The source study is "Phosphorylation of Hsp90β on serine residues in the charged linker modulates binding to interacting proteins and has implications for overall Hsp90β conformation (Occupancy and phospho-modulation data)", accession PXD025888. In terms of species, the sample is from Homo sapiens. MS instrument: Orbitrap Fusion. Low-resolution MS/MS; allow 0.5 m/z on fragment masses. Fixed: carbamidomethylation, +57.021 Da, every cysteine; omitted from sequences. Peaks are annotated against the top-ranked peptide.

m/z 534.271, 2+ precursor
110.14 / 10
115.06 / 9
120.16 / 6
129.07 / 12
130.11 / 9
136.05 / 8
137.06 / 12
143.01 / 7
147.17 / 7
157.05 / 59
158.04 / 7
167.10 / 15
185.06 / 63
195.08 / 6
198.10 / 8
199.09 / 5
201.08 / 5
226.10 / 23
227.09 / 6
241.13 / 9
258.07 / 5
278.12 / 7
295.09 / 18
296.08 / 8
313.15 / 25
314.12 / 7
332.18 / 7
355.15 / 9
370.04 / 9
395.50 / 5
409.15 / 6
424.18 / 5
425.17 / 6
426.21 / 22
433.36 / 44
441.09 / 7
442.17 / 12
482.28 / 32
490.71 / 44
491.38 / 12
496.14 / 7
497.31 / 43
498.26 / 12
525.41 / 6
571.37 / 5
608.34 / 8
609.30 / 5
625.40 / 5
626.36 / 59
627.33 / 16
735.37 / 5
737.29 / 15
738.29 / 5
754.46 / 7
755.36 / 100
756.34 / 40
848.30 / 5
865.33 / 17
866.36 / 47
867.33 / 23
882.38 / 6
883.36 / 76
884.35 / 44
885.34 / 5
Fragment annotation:
mz,ion
426.21,y3
497.31,y4
626.36,y5
755.36,y6
490.71,y8 2+
442.17,b4
409.15,y3-NH3
608.34,y5-H2O
295.09,b3-H2O
424.18,b4-H2O
425.17,b4-NH3
737.29,b7-H2O
865.33,b8-H2O
157.05,a2
167.10,b2-H2O or y1-H2O
185.06,y1 or b2
313.15,b3 or y2
866.36,b8-NH3 or y7-NH3
883.36,y7 or b8
525.41,p-H2O 2+
498.26,y4 isotope
627.33,y5 isotope
756.34,y6 isotope
Rank 1: SPQEEALQR(+10)
Probability correct: 99%
Mods: a heavy SILAC label on R9
Molecular formula: C37[13C]6H72N10[15N]4O17
Protein: Rho guanine nucleotide exchange factor 2 (ARHGEF2, Q92974)
Organism: Homo sapiens
Precursor neutral mass: 1066.527 Da